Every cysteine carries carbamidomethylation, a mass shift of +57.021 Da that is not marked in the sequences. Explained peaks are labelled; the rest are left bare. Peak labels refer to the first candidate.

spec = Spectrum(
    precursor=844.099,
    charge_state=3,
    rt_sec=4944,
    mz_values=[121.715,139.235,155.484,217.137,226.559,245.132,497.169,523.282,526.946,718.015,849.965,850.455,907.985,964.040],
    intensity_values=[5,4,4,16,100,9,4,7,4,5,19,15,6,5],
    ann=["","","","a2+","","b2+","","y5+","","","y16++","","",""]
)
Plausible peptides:
1. MLMNNLDPEVARDPANLIVYGGK [60%]
Precursor neutral mass: 2529.275 Da

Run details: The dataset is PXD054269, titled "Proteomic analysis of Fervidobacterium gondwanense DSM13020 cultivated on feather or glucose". Species sampled: Fervidobacterium gondwanense DSM 13020. The sample: strain: DSM 13020; genome: CP126501. The enzyme used for digestion was trypsin. Tandem mass spectra were obtained on Orbitrap Exploris 480.